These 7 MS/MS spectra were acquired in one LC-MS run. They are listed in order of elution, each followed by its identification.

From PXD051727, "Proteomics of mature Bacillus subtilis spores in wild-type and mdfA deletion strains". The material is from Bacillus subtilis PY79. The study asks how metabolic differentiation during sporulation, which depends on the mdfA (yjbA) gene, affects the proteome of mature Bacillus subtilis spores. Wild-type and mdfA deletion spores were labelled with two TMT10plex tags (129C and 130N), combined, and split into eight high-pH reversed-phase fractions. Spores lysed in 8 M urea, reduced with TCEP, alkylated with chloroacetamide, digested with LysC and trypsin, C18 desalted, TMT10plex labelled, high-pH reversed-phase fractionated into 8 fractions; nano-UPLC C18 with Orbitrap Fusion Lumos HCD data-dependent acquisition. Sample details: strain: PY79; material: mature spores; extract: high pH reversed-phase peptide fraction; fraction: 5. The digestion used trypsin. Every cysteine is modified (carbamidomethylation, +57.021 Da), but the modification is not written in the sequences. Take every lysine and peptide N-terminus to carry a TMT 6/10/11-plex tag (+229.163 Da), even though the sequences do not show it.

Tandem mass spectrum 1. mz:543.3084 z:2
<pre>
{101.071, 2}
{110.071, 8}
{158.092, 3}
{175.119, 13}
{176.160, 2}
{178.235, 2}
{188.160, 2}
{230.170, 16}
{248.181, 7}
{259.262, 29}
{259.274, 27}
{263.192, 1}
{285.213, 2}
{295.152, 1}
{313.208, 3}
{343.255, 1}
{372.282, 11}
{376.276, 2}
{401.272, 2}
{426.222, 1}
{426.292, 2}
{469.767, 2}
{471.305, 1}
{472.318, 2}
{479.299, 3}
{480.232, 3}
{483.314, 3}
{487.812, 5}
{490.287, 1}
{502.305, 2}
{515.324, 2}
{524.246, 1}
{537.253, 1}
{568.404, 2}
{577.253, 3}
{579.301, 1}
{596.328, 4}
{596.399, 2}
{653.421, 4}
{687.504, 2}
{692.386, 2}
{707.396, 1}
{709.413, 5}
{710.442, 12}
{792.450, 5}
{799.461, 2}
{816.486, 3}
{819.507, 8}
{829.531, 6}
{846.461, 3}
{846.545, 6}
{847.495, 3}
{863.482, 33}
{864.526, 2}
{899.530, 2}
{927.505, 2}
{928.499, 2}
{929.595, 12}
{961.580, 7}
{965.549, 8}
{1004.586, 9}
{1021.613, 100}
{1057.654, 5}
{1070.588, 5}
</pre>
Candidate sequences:
#1 M(ox)IGLGGHR (confidence 0.90)
PTMs: oxidation on M1; Calculated monoisotopic mass: 1084.6014 Da; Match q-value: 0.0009; Protein's organism: Bacillus subtilis; Order taken from the database: G3-L4, G5-H7
Assigned peaks:
<pre>
{101.071, 2} (?)
{110.071, 8} (immonium H)
{158.092, 3} (y1-NH3)
{175.119, 13} (y1)
{176.160, 2} (?)
{178.235, 2} (?)
{188.160, 2} (?)
{230.170, 16} (intact tag)
{248.181, 7} (?)
{259.262, 29} (?)
{259.274, 27} (?)
{263.192, 1} (?)
{285.213, 2} (?)
{295.152, 1} (y2-NH3)
{313.208, 3} (?)
{343.255, 1} (?)
{372.282, 11} (?)
{376.276, 2} (?)
{401.272, 2} (?)
{426.222, 1} (y4)
{426.292, 2} (b2-CH4SO)
{469.767, 2} (?)
{471.305, 1} (?)
{472.318, 2} (?)
{479.299, 3} (?)
{480.232, 3} (?)
{483.314, 3} (b3-CH4SO)
{487.812, 5} (?)
{490.287, 1} (b2)
{502.305, 2} (?)
{515.324, 2} (?)
{524.246, 1} (?)
{537.253, 1} (?)
{568.404, 2} (?)
{577.253, 3} (?)
{579.301, 1} (y6-NH3)
{596.328, 4} (y6)
{596.399, 2} (b4-CH4SO)
{653.421, 4} (b5-CH4SO)
{687.504, 2} (?)
{692.386, 2} (y7-NH3)
{707.396, 1} (?)
{709.413, 5} (y7)
{710.442, 12} (b6-CH4SO)
{792.450, 5} (?)
{799.461, 2} (?)
{816.486, 3} (?)
{819.507, 8} (?)
{829.531, 6} (?)
{846.461, 3} (?)
{846.545, 6} (?)
{847.495, 3} (b7-CH4SO)
{863.482, 33} (?)
{864.526, 2} (?)
{899.530, 2} (?)
{927.505, 2} (?)
{928.499, 2} (?)
{929.595, 12} (?)
{961.580, 7} (?)
{965.549, 8} (?)
{1004.586, 9} (?)
{1021.613, 100} (?)
{1057.654, 5} (?)
{1070.588, 5} (?)
</pre>

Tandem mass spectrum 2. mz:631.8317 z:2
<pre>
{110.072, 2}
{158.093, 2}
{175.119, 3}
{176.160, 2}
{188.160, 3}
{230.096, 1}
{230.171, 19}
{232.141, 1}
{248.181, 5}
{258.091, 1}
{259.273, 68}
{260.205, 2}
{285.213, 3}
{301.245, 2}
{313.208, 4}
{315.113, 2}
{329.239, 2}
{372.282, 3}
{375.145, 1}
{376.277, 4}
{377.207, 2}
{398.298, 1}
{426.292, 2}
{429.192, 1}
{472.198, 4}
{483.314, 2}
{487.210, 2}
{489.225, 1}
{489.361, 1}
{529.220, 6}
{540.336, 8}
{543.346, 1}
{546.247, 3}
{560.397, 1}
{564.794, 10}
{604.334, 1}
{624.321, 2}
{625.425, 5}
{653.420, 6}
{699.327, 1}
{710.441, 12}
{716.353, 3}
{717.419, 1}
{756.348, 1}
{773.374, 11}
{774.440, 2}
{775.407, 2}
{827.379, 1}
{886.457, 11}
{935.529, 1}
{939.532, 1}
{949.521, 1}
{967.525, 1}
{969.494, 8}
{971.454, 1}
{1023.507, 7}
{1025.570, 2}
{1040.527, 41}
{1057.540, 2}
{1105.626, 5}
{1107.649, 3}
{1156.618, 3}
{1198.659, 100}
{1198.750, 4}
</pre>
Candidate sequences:
#1 M(ox)LGGIGPCGR (confidence 0.90)
PTMs: oxidation on M1; Calculated monoisotopic mass: 1261.6474 Da; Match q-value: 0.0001; Protein's organism: Bacillus subtilis; Order taken from the database: P7-C8
Assigned peaks:
<pre>
{110.072, 2} (?)
{158.093, 2} (y1-NH3)
{175.119, 3} (y1)
{176.160, 2} (?)
{188.160, 3} (?)
{230.096, 1} (?)
{230.171, 19} (intact tag)
{232.141, 1} (y2)
{248.181, 5} (?)
{258.091, 1} (?)
{259.273, 68} (?)
{260.205, 2} (?)
{285.213, 3} (?)
{301.245, 2} (?)
{313.208, 4} (?)
{315.113, 2} (?)
{329.239, 2} (?)
{372.282, 3} (?)
{375.145, 1} (y3-NH3)
{376.277, 4} (?)
{377.207, 2} (b1)
{398.298, 1} (?)
{426.292, 2} (b2-CH4SO)
{429.192, 1} (?)
{472.198, 4} (y4-NH3)
{483.314, 2} (b3-CH4SO)
{487.210, 2} (?)
{489.225, 1} (y4)
{489.361, 1} (?)
{529.220, 6} (y5-NH3)
{540.336, 8} (b4-CH4SO)
{543.346, 1} (?)
{546.247, 3} (y5)
{560.397, 1} (?)
{564.794, 10} (?)
{604.334, 1} (b4)
{624.321, 2} (?)
{625.425, 5} (?)
{653.420, 6} (b5-CH4SO)
{699.327, 1} (y7-NH3)
{710.441, 12} (b6-CH4SO)
{716.353, 3} (y7)
{717.419, 1} (b5)
{756.348, 1} (y8-NH3)
{773.374, 11} (y8)
{774.440, 2} (b6)
{775.407, 2} (?)
{827.379, 1} (?)
{886.457, 11} (y9)
{935.529, 1} (?)
{939.532, 1} (?)
{949.521, 1} (?)
{967.525, 1} (b8-CH4SO)
{969.494, 8} (?)
{971.454, 1} (?)
{1023.507, 7} (?)
{1025.570, 2} (?)
{1040.527, 41} (?)
{1057.540, 2} (?)
{1105.626, 5} (?)
{1107.649, 3} (?)
{1156.618, 3} (?)
{1198.659, 100} (?)
{1198.750, 4} (?)
</pre>

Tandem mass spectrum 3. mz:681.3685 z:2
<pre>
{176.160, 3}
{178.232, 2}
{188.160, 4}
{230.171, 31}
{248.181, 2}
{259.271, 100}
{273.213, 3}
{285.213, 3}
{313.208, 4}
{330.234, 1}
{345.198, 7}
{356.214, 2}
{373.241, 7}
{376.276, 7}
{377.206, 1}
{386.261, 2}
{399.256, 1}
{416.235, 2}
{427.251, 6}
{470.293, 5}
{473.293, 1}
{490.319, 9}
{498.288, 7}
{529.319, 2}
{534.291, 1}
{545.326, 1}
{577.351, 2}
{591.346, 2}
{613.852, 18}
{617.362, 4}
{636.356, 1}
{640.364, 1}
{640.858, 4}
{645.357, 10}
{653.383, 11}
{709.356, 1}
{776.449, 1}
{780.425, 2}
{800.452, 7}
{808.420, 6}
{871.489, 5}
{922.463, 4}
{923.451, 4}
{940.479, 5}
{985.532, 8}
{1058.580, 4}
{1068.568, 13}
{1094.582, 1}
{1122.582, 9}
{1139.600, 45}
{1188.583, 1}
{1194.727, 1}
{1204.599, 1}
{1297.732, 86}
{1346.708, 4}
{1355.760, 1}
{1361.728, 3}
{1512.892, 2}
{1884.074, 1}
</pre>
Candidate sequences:
#1 M(ox)NAFYNK (confidence 0.90)
PTMs: oxidation on M1; Calculated monoisotopic mass: 1360.7215 Da; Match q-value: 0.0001; Protein's organism: Bacillus subtilis; Order taken from the database: none
Assigned peaks:
<pre>
{176.160, 3} (?)
{178.232, 2} (?)
{188.160, 4} (?)
{230.171, 31} (intact tag)
{248.181, 2} (?)
{259.271, 100} (?)
{273.213, 3} (?)
{285.213, 3} (?)
{313.208, 4} (?)
{330.234, 1} (?)
{345.198, 7} (?)
{356.214, 2} (?)
{373.241, 7} (?)
{376.276, 7} (y1)
{377.206, 1} (b1)
{386.261, 2} (?)
{399.256, 1} (?)
{416.235, 2} (?)
{427.251, 6} (b2-CH4SO)
{470.293, 5} (?)
{473.293, 1} (y2-NH3)
{490.319, 9} (y2)
{498.288, 7} (b3-CH4SO)
{529.319, 2} (?)
{534.291, 1} (a3)
{545.326, 1} (?)
{577.351, 2} (?)
{591.346, 2} (?)
{613.852, 18} (?)
{617.362, 4} (?)
{636.356, 1} (y3-NH3)
{640.364, 1} (?)
{640.858, 4} (?)
{645.357, 10} (b4-CH4SO)
{653.383, 11} (y3)
{709.356, 1} (b4)
{776.449, 1} (?)
{780.425, 2} (?)
{800.452, 7} (y4)
{808.420, 6} (b5-CH4SO)
{871.489, 5} (y5)
{922.463, 4} (b6-CH4SO)
{923.451, 4} (?)
{940.479, 5} (?)
{985.532, 8} (y6)
{1058.580, 4} (?)
{1068.568, 13} (?)
{1094.582, 1} (?)
{1122.582, 9} (?)
{1139.600, 45} (?)
{1188.583, 1} (?)
{1194.727, 1} (?)
{1204.599, 1} (?)
{1297.732, 86} (?)
{1346.708, 4} (?)
{1355.760, 1} (?)
{1361.728, 3} (precursor)
{1512.892, 2} (?)
{1884.074, 1} (?)
</pre>

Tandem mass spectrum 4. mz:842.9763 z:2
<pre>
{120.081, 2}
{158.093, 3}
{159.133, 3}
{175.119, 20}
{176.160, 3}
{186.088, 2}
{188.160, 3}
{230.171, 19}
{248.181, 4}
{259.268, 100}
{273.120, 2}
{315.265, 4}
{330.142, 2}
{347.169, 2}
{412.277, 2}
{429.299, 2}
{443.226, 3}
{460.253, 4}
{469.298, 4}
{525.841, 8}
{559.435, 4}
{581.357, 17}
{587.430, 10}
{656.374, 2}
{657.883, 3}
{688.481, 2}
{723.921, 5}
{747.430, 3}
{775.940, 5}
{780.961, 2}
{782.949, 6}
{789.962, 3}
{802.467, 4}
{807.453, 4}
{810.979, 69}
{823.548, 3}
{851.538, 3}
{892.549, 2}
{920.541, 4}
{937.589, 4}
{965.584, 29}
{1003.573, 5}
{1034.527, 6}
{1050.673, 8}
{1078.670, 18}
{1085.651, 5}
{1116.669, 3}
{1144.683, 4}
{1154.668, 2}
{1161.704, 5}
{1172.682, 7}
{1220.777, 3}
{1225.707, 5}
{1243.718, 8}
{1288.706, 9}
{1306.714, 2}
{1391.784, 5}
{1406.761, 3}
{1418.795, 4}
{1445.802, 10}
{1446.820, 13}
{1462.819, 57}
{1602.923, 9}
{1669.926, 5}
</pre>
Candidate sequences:
#1 KTYNLM(ox)IGDR (confidence 0.99)
PTMs: oxidation on M6; Calculated monoisotopic mass: 1683.9384 Da; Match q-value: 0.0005; Protein's organism: Bacillus subtilis; Order taken from the database: G8-D9
Assigned peaks:
<pre>
{120.081, 2} (?)
{158.093, 3} (y1-NH3)
{159.133, 3} (?)
{175.119, 20} (y1)
{176.160, 3} (?)
{186.088, 2} (?)
{188.160, 3} (?)
{230.171, 19} (intact tag)
{248.181, 4} (?)
{259.268, 100} (?)
{273.120, 2} (y2-NH3)
{315.265, 4} (?)
{330.142, 2} (y3-NH3)
{347.169, 2} (y3)
{412.277, 2} (?)
{429.299, 2} (?)
{443.226, 3} (y4-NH3)
{460.253, 4} (y4)
{469.298, 4} (?)
{525.841, 8} (?)
{559.435, 4} (a1)
{581.357, 17} (?)
{587.430, 10} (b1)
{656.374, 2} (y6-CH4SO)
{657.883, 3} (?)
{688.481, 2} (b2)
{723.921, 5} (?)
{747.430, 3} (?)
{775.940, 5} (?)
{780.961, 2} (?)
{782.949, 6} (?)
{789.962, 3} (?)
{802.467, 4} (?)
{807.453, 4} (?)
{810.979, 69} (precursor-CH4SO^2+)
{823.548, 3} (a3)
{851.538, 3} (b3)
{892.549, 2} (?)
{920.541, 4} (?)
{937.589, 4} (a4)
{965.584, 29} (b4)
{1003.573, 5} (?)
{1034.527, 6} (y9-CH4SO)
{1050.673, 8} (a5)
{1078.670, 18} (b5)
{1085.651, 5} (?)
{1116.669, 3} (?)
{1144.683, 4} (?)
{1154.668, 2} (?)
{1161.704, 5} (b6-CH4SO)
{1172.682, 7} (?)
{1220.777, 3} (?)
{1225.707, 5} (b6)
{1243.718, 8} (?)
{1288.706, 9} (?)
{1306.714, 2} (?)
{1391.784, 5} (?)
{1406.761, 3} (?)
{1418.795, 4} (?)
{1445.802, 10} (?)
{1446.820, 13} (?)
{1462.819, 57} (?)
{1602.923, 9} (?)
{1669.926, 5} (?)
</pre>

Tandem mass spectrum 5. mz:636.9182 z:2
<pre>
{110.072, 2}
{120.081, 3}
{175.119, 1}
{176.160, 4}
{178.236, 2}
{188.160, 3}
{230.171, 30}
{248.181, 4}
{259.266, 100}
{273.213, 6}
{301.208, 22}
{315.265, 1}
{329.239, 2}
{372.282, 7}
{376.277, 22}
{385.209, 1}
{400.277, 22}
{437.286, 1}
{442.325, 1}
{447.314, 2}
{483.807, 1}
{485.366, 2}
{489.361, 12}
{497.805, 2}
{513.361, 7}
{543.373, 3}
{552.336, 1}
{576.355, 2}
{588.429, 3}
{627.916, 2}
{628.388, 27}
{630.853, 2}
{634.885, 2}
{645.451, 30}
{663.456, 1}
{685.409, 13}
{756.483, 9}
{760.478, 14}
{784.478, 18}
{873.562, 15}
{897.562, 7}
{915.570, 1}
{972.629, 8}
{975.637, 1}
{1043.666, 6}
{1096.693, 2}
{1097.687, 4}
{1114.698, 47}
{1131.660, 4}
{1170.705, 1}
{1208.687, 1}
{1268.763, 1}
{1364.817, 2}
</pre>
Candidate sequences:
#1 AVIDGVIK (confidence 0.99)
PTMs: only the fixed ones; Calculated monoisotopic mass: 1271.8219 Da; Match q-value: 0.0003; Protein's organism: Bacillus subtilis; Order taken from the database: none
Assigned peaks:
<pre>
{110.072, 2} (?)
{120.081, 3} (?)
{175.119, 1} (?)
{176.160, 4} (?)
{178.236, 2} (?)
{188.160, 3} (?)
{230.171, 30} (intact tag)
{248.181, 4} (?)
{259.266, 100} (?)
{273.213, 6} (a1)
{301.208, 22} (b1)
{315.265, 1} (?)
{329.239, 2} (?)
{372.282, 7} (a2)
{376.277, 22} (y1)
{385.209, 1} (internal-VIDG)
{400.277, 22} (b2)
{437.286, 1} (y6^2+)
{442.325, 1} (?)
{447.314, 2} (?)
{483.807, 1} (?)
{485.366, 2} (a3)
{489.361, 12} (y2)
{497.805, 2} (?)
{513.361, 7} (b3)
{543.373, 3} (?)
{552.336, 1} (?)
{576.355, 2} (?)
{588.429, 3} (y3)
{627.916, 2} (precursor-H2O^2+)
{628.388, 27} (b4)
{630.853, 2} (?)
{634.885, 2} (?)
{645.451, 30} (y4)
{663.456, 1} (?)
{685.409, 13} (b5)
{756.483, 9} (a6)
{760.478, 14} (y5)
{784.478, 18} (b6)
{873.562, 15} (y6)
{897.562, 7} (b7)
{915.570, 1} (?)
{972.629, 8} (y7)
{975.637, 1} (?)
{1043.666, 6} (?)
{1096.693, 2} (?)
{1097.687, 4} (?)
{1114.698, 47} (?)
{1131.660, 4} (?)
{1170.705, 1} (?)
{1208.687, 1} (?)
{1268.763, 1} (?)
{1364.817, 2} (?)
</pre>

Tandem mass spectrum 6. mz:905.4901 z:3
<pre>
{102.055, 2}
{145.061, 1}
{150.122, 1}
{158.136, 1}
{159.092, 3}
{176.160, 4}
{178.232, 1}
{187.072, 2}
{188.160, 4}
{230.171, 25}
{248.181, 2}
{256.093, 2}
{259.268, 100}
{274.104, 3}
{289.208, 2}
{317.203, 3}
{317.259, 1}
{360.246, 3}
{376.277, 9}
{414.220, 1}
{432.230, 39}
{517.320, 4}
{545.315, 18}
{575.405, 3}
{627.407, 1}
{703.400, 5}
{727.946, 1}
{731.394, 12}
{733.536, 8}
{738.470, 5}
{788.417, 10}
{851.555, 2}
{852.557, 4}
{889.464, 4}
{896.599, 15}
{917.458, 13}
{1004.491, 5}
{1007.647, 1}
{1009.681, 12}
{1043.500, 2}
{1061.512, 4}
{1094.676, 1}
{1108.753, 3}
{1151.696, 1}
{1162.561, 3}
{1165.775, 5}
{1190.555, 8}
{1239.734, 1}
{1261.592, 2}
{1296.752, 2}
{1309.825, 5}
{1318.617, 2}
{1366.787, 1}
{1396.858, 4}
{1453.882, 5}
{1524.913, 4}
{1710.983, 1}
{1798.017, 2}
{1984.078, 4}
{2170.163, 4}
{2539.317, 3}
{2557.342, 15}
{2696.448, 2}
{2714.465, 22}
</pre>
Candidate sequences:
#1 SDIWGESGEAGSGSGVIYKK (confidence 0.99)
PTMs: only the fixed ones; Calculated monoisotopic mass: 2713.4531 Da; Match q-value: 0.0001; Protein's organism: Bacillus subtilis; Order taken from the database: G13-S14
Assigned peaks:
<pre>
{102.055, 2} (immonium E)
{145.061, 1} (internal-SG)
{150.122, 1} (?)
{158.136, 1} (?)
{159.092, 3} (immonium W)
{176.160, 4} (?)
{178.232, 1} (?)
{187.072, 2} (internal-GE)
{188.160, 4} (?)
{230.171, 25} (intact tag)
{248.181, 2} (?)
{256.093, 2} (internal-GES-H2O)
{259.268, 100} (?)
{274.104, 3} (internal-GES)
{289.208, 2} (a1)
{317.203, 3} (b1)
{317.259, 1} (?)
{360.246, 3} (?)
{376.277, 9} (y1)
{414.220, 1} (b2-H2O)
{432.230, 39} (b2)
{517.320, 4} (a3)
{545.315, 18} (b3)
{575.405, 3} (?)
{627.407, 1} (?)
{703.400, 5} (a4)
{727.946, 1} (?)
{731.394, 12} (b4)
{733.536, 8} (y2)
{738.470, 5} (?)
{788.417, 10} (b5)
{851.555, 2} (?)
{852.557, 4} (?)
{889.464, 4} (a6)
{896.599, 15} (y3)
{917.458, 13} (b6)
{1004.491, 5} (b7)
{1007.647, 1} (?)
{1009.681, 12} (y4)
{1043.500, 2} (b8-H2O)
{1061.512, 4} (b8)
{1094.676, 1} (?)
{1108.753, 3} (y5)
{1151.696, 1} (?)
{1162.561, 3} (a9)
{1165.775, 5} (y6)
{1190.555, 8} (b9)
{1239.734, 1} (?)
{1261.592, 2} (b10)
{1296.752, 2} (?)
{1309.825, 5} (y8)
{1318.617, 2} (b11)
{1366.787, 1} (?)
{1396.858, 4} (y9)
{1453.882, 5} (y10)
{1524.913, 4} (y11)
{1710.983, 1} (y13)
{1798.017, 2} (y14)
{1984.078, 4} (y16)
{2170.163, 4} (y17)
{2539.317, 3} (?)
{2557.342, 15} (?)
{2696.448, 2} (?)
{2714.465, 22} (precursor)
</pre>

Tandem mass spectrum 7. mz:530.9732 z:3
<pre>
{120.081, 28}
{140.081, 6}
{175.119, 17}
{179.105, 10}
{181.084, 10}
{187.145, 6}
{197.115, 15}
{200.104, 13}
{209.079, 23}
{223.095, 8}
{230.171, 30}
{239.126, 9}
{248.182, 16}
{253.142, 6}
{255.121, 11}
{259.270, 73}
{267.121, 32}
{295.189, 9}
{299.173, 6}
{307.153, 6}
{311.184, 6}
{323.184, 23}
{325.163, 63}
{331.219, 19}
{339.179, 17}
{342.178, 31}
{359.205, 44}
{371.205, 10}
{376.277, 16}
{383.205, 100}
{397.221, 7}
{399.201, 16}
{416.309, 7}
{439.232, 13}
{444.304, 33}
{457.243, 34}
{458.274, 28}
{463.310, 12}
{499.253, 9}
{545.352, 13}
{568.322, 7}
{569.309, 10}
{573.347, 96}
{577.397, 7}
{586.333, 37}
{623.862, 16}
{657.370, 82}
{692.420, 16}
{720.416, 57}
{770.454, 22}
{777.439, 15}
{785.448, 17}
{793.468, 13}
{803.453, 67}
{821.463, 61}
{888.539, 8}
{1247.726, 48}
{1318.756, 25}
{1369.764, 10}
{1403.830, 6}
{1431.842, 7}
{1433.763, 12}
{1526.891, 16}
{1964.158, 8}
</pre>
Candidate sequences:
#1 TIEFTIAQVPSR (confidence 0.99)
PTMs: only the fixed ones; Calculated monoisotopic mass: 1589.8980 Da; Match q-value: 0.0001; Protein's organism: Bacillus subtilis; Order taken from the database: P10-S11
Assigned peaks:
<pre>
{120.081, 28} (immonium F)
{140.081, 6} (?)
{175.119, 17} (y1)
{179.105, 10} (?)
{181.084, 10} (?)
{187.145, 6} (?)
{197.115, 15} (?)
{200.104, 13} (internal-AQ)
{209.079, 23} (?)
{223.095, 8} (?)
{230.171, 30} (intact tag)
{239.126, 9} (?)
{248.182, 16} (?)
{253.142, 6} (?)
{255.121, 11} (?)
{259.270, 73} (?)
{267.121, 32} (?)
{295.189, 9} (?)
{299.173, 6} (internal-AQV)
{307.153, 6} (?)
{311.184, 6} (?)
{323.184, 23} (?)
{325.163, 63} (?)
{331.219, 19} (b1)
{339.179, 17} (?)
{342.178, 31} (y3-NH3)
{359.205, 44} (y3)
{371.205, 10} (?)
{376.277, 16} (?)
{383.205, 100} (?)
{397.221, 7} (?)
{399.201, 16} (?)
{416.309, 7} (a2)
{439.232, 13} (?)
{444.304, 33} (b2)
{457.243, 34} (?)
{458.274, 28} (y4)
{463.310, 12} (?)
{499.253, 9} (?)
{545.352, 13} (a3)
{568.322, 7} (y5-H2O)
{569.309, 10} (y5-NH3)
{573.347, 96} (b3)
{577.397, 7} (?)
{586.333, 37} (y5)
{623.862, 16} (?)
{657.370, 82} (y6)
{692.420, 16} (a4)
{720.416, 57} (b4)
{770.454, 22} (y7)
{777.439, 15} (?)
{785.448, 17} (?)
{793.468, 13} (a5)
{803.453, 67} (b5-H2O)
{821.463, 61} (b5)
{888.539, 8} (?)
{1247.726, 48} (?)
{1318.756, 25} (?)
{1369.764, 10} (?)
{1403.830, 6} (?)
{1431.842, 7} (?)
{1433.763, 12} (?)
{1526.891, 16} (?)
{1964.158, 8} (?)
</pre>